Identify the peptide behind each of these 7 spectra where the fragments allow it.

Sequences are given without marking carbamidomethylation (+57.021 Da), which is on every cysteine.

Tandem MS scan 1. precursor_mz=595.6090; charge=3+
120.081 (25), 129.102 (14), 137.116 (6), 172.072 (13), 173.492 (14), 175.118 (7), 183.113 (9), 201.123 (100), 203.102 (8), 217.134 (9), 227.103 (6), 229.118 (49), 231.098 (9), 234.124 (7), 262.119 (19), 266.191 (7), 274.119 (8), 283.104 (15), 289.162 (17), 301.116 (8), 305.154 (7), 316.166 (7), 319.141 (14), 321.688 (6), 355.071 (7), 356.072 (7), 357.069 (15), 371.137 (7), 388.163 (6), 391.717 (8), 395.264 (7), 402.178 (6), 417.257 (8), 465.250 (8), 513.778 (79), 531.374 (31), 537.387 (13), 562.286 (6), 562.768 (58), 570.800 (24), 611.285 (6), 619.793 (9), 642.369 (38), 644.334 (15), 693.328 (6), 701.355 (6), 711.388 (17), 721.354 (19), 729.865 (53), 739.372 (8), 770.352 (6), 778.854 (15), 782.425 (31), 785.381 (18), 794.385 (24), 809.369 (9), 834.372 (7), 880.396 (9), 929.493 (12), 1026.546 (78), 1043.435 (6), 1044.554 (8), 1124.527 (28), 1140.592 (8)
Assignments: y1 = 175.118 | y2 = 289.162 | y3 = 417.257 | y5 = 642.369 | y5^2+ = 321.688 | y6 = 809.369 | y7 = 880.396 | y9 = 1124.527 | y9^2+ = 562.768 | y10^2+ = 619.793 | y11^2+ = 693.328 | y13^2+ = 778.854 | b2 = 229.118 | y6-H3PO4 = 711.388 | y7-H3PO4 = 782.425 | y7-H3PO4^2+ = 391.717 | y8-H3PO4 = 929.493 | y8-H3PO4^2+ = 465.250 | y9-H3PO4 = 1026.546 | y9-H3PO4^2+ = 513.778 | y10-H3PO4 = 1140.592 | y10-H3PO4^2+ = 570.800 | y11-H3PO4^2+ = 644.334 | y12-H3PO4^2+ = 701.355 | y13-H3PO4^2+ = 729.865 | y14-H3PO4^2+ = 794.385 | y14-H2O^2+ = 834.372 | a2 = 201.123 | int. GN = 172.072 | int. NF-CO = 234.124 | int. NF = 262.119 | int. EGN-H2O = 283.104 | int. EGN = 301.116 | int. PFA = 316.166 | int. GNF = 319.141 | imm. F = 120.081
Call: VEGNFNPFAS(ph)PQKNR (99%)

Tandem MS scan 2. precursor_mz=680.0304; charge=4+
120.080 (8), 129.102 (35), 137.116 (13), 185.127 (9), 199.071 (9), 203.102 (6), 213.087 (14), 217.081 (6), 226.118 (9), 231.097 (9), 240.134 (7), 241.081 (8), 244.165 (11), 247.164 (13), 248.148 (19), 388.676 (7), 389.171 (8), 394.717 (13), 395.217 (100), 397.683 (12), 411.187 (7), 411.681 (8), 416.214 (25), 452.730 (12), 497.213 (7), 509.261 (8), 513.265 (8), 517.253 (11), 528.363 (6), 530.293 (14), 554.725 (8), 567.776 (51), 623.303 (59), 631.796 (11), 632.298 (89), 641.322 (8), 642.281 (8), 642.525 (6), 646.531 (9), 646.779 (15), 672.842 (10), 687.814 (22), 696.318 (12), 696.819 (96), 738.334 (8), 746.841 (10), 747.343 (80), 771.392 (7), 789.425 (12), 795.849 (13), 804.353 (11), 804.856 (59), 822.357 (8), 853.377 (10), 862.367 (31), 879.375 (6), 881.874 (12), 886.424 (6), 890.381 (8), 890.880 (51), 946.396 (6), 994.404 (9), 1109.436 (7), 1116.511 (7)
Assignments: y1 = 185.127 | y5 = 789.425 | y5^2+ = 395.217 | y6^2+ = 452.730 | y7^2+ = 517.253 | y8^2+ = 567.776 | y9^2+ = 632.298 | y10^2+ = 696.819 | y11^2+ = 747.343 | y12^2+ = 804.856 | y13^2+ = 862.367 | y14^2+ = 890.880 | y10-H2O^2+ = 687.814 | y11-H2O^2+ = 738.334 | y12-H2O^2+ = 795.849 | y14-H2O^2+ = 881.874 | y15-H2O^2+ = 946.396 | b2-H2O = 247.164 | b2-NH3 = 248.148 | b4-NH3 = 509.261 | b5-H2O = 623.303 | int. DT-H2O = 199.071 | int. TE-CO = 203.102 | int. TE-H2O = 213.087 | int. DT = 217.081 | int. TE = 231.097 | imm. F = 120.080
Call: QK(+8)FNDS(ph)EGDDTEETEDYR(+10)QFR(+10) (99%)

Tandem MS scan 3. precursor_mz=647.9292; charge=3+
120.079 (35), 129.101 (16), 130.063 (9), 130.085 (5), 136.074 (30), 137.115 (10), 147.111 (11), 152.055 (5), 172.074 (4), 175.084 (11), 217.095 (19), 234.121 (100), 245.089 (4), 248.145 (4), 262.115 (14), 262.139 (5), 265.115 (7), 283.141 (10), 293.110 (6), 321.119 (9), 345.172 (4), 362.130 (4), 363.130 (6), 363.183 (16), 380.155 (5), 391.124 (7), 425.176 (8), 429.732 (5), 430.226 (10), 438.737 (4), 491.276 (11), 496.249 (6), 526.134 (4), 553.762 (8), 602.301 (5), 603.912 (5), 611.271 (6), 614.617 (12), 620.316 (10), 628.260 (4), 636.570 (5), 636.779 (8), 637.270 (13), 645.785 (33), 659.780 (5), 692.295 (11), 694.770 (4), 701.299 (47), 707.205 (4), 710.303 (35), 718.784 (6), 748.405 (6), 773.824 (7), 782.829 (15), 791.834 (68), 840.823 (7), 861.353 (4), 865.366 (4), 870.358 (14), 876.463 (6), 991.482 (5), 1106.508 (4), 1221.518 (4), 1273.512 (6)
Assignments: y1 = 147.111 | y2 = 262.139 | y3 = 363.183 | y4 = 491.276 | y5 = 620.316 | y6 = 748.405 | y7 = 876.463 | y7^2+ = 438.737 | y8 = 991.482 | y8^2+ = 496.249 | y9 = 1106.508 | y9^2+ = 553.762 | y10^2+ = 611.271 | y11^2+ = 694.770 | b2 = 262.115 | b3 = 425.176 | b13^2+ = 840.823 | y1-H2O = 129.101 | y1-NH3 = 130.085 | y3-H2O = 345.172 | y5-H2O = 602.301 | y7-H2O^2+ = 429.732 | y7-NH3^2+ = 430.226 | y11-H3PO4^2+ = 645.785 | y12-H3PO4^2+ = 710.303 | y14-H3PO4^2+ = 865.366 | b2-NH3 = 245.089 | b13-H3PO4^2+ = 791.834 | a2 = 234.121 | int. YE-CO = 265.115 | int. YE = 293.110 | imm. F = 120.079 | imm. Y = 136.074
Call: NFYES(ph)DDDQKEKTDK (99%)

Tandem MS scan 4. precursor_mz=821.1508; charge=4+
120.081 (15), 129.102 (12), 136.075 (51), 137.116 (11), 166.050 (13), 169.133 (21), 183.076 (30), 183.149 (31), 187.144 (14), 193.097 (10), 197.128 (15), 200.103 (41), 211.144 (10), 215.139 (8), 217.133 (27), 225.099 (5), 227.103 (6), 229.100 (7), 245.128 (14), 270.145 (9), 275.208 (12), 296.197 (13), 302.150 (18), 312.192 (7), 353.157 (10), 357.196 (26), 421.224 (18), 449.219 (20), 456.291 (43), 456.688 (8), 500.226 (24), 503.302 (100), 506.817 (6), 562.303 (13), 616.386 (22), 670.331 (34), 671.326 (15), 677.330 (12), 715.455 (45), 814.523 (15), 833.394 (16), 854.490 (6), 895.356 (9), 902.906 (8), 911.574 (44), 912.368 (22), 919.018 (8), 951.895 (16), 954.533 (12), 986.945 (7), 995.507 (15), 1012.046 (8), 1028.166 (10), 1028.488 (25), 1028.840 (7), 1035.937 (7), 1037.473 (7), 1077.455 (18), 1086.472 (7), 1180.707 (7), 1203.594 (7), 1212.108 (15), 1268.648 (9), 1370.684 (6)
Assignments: y2 = 275.208 | y4 = 503.302 | y5 = 616.386 | y6 = 715.455 | y7 = 814.523 | y8 = 911.574 | y8^2+ = 456.291 | y9^2+ = 506.817 | y11 = 1180.707 | y15^2+ = 854.490 | y16^2+ = 919.018 | y17^2+ = 954.533 | y18^2+ = 1012.046 | y21^2+ = 1203.594 | y27^3+ = 1028.166 | b2 = 200.103 | y1-H2O = 129.102 | y22-H3PO4^2+ = 1212.108 | y23-H3PO4^2+ = 1268.648 | b2-NH3 = 183.076 | int. PV-CO = 169.133 | int. IP-CO = 183.149 | int. PV = 197.128 | int. IP = 211.144 | int. PF-CO = 217.133 | int. PM = 229.100 | int. PF = 245.128 | int. PAT = 270.145 | int. PVV = 296.197 | int. PFG = 302.150 | int. PMK = 357.196 | int. PFGF = 449.219 | int. PFGFI = 562.303 | int. PFGFID = 677.330 | imm. F = 120.081 | y27^3+ isotope = 1028.488 | y27^3+ 2nd isotope = 1028.840
Call: AQPFGFIDS(ph)DTDAEEERIPATPVVIPMKK (80%); AQPFGFIDSDT(ph)DAEEERIPATPVVIPMKK (20%)

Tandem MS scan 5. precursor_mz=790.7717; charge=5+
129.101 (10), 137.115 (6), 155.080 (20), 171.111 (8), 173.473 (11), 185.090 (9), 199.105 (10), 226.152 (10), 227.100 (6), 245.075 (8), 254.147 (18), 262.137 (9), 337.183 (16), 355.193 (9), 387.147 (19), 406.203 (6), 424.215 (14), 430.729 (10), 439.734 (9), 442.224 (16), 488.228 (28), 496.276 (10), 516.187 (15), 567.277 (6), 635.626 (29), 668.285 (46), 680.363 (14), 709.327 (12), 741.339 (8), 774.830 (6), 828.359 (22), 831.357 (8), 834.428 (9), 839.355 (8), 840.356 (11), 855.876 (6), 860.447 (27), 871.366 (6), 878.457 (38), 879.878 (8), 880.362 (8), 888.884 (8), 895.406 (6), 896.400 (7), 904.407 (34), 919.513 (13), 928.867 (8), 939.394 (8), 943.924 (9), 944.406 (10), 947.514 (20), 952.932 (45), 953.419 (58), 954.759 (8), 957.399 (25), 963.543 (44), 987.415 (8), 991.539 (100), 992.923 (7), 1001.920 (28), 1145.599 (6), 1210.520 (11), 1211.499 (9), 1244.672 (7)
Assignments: no assignments
Call: unknown

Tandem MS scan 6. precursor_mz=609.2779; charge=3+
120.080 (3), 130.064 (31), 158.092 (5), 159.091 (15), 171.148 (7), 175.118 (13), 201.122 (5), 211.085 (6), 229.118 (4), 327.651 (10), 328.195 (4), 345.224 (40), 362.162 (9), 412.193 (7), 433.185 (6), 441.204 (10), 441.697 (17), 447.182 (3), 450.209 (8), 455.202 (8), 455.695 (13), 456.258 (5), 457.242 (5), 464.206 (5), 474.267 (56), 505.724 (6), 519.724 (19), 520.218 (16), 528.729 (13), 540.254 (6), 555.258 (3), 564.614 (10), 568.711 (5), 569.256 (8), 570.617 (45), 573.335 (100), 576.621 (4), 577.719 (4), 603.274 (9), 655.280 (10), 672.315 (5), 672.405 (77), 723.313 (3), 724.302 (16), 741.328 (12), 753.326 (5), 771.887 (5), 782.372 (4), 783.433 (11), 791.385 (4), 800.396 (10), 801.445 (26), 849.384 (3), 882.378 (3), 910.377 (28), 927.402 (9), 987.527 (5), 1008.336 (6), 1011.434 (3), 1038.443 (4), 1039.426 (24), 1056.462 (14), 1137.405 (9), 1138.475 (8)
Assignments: y1 = 175.118 | y3 = 345.224 | y4 = 474.267 | y5 = 573.335 | y6 = 672.405 | y7 = 801.445 | y8 = 987.527 | y14^2+ = 849.384 | b9^2+ = 577.719 | y3-NH3 = 328.195 | y4-H2O = 456.258 | y4-NH3 = 457.242 | y7-H2O = 783.433 | y9-NH3^2+ = 569.256 | y13-H3PO4^2+ = 771.887 | y14-H3PO4^2+ = 800.396 | b4-NH3 = 412.193 | b5-NH3 = 540.254 | b6-NH3 = 655.280 | b6-H2O^2+ = 327.651 | b8-H3PO4 = 927.402 | b8-H3PO4^2+ = 464.206 | b9-NH3 = 1137.405 | b9-H3PO4^2+ = 528.729 | b9-H2O^2+ = 568.711 | a2 = 158.092 | parent-H3PO4^3+ = 576.621 | parent-H2O^3+ = 603.274 | int. EV-CO = 201.122 | int. EV = 229.118 | imm. W = 159.091
Call: QGSRQDS(ph)WEVVEGLR (99%)

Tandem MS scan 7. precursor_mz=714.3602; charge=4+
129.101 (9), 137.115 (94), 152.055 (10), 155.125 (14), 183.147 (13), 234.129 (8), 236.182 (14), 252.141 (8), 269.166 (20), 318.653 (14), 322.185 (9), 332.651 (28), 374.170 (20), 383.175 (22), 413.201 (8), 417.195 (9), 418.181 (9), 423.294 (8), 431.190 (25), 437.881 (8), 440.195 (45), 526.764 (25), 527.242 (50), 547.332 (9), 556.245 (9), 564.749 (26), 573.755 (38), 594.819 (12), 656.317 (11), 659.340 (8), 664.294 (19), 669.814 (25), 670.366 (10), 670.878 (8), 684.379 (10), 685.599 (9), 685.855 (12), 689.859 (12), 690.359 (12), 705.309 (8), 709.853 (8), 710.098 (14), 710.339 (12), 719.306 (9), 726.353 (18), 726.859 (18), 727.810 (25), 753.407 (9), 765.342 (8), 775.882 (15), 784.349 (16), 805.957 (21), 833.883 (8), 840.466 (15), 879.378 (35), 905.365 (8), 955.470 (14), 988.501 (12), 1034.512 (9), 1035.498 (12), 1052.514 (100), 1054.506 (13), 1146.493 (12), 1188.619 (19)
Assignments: y1 = 155.125 | y2 = 269.166 | y6 = 753.407 | y8 = 955.470 | y9 = 1052.514 | y9^2+ = 526.764 | y10 = 1188.619 | y10^2+ = 594.819 | y14^2+ = 805.957 | y17^2+ = 988.501 | y17^3+ = 659.340 | b5 = 527.242 | b6 = 664.294 | b6^2+ = 332.651 | b7 = 765.342 | b7^2+ = 383.175 | b8 = 879.378 | b8^2+ = 440.195 | b13^2+ = 727.810 | b14^2+ = 784.349 | b15^2+ = 833.883 | y1-H2O = 137.115 | y2-NH3 = 252.141 | y9-H2O = 1034.512 | y9-NH3 = 1035.498 | y15-H3PO4^2+ = 840.466 | b7-H2O^2+ = 374.170 | b8-H2O^2+ = 431.190 | b11-H3PO4 = 1146.493 | b11-H3PO4^2+ = 573.755 | parent-H3PO4^4+ = 689.859 | parent-H2O^4+ = 709.853 | parent-NH3^4+ = 710.098 | int. VK(+8) = 236.182 | int. PSDL = 413.201 | int. PLLV = 423.294 | parent-NH3^4+ isotope = 710.339
Call: R(+10)TGSDHTNPTS(ph)PLLVK(+8)PSDLLEENK(+8) (98%)

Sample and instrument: This one is from Homo sapiens. Human Hsp90β phosphorylation at two linker serines was measured in cultured cell lines by targeted mass spectrometry, and compared across stresses, drugs and cellular compartments. Wild type and a non-phosphorylatable double alanine mutant were also compared for interacting proteins. Measured on Orbitrap Fusion.